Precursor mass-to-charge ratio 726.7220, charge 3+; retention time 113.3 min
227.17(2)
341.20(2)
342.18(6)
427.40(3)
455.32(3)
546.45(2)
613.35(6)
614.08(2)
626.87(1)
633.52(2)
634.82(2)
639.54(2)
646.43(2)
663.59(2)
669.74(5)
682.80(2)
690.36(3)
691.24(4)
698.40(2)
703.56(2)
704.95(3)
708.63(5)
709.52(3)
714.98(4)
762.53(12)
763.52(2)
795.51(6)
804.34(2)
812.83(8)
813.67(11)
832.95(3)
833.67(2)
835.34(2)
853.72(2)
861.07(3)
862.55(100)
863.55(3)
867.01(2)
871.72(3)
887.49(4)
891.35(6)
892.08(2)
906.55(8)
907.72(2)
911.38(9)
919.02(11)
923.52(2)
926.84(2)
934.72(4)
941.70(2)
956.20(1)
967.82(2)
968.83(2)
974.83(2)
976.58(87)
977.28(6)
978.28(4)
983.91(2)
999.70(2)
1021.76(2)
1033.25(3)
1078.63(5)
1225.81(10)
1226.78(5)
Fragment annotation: 227.17 b2; 342.18 b3; 455.32 b4; 639.54 b6; 762.53 y7; 763.52 y7 isotope; 813.67 y15++; 862.55 y16++; 919.02 y17++; 976.58 y18++; 1033.25 y19++
Top candidate: IIDIPSDVTVTFDGNHVTVK(+8.01)
How sure: firm
Formula: C91[13C]6H156N22[15N]2O32 | Explained intensity: 58% | Cleavages seen: 7 of 19 | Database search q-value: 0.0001 | Species: Staphylococcus aureus | Measured neutral mass: 2177.144 Da | Residues the ladder does not order: D7-D13, G14-K20

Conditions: The sample comes from Staphylococcus aureus subsp. aureus str. Newman. The proteins underwent trypsin digestion. Fragmentation by CID. Fragment m/z values are accurate only to about 0.5.